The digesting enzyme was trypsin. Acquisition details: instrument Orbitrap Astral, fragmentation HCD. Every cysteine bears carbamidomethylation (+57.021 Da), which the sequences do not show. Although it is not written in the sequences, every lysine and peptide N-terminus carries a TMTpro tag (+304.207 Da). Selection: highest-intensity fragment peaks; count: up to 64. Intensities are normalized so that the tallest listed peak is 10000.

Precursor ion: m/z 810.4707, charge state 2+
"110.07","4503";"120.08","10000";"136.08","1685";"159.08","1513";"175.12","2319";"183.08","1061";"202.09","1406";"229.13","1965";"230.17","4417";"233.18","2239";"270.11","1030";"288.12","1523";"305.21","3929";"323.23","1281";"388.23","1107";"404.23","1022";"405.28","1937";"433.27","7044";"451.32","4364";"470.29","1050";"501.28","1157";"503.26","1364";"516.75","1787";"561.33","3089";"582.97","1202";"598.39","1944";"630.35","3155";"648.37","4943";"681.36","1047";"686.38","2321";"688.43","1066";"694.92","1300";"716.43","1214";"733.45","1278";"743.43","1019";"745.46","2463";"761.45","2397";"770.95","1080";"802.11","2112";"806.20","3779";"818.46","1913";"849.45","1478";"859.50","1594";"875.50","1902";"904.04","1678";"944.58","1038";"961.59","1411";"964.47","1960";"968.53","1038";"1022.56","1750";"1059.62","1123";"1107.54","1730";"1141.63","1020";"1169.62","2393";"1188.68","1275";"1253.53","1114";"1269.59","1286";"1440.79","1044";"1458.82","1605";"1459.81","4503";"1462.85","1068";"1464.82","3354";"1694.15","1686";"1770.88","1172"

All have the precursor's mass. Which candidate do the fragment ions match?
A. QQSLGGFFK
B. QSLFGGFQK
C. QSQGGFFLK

Candidate A, QQSLGGFFK. Matched b and y ions stand at 13 for A, 3 for B and 4 for C.

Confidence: very strong, 99%
Fragment matches: 120.08: F immonium; 305.21: whole tag; 405.28: a_1+; 433.27: b_1+; 451.32: y_1+; 561.33: b_2+; 598.39: y_2+; 630.35: b_3-H2O+; 648.37: b_3+; 733.45: a_4+; 743.43: b_4-H2O+; 745.46: y_3+; 761.45: b_4+; 818.46: b_5+; 859.50: y_5+; 875.50: b_6+; 1022.56: b_7+; 1059.62: y_7+; 1169.62: b_8+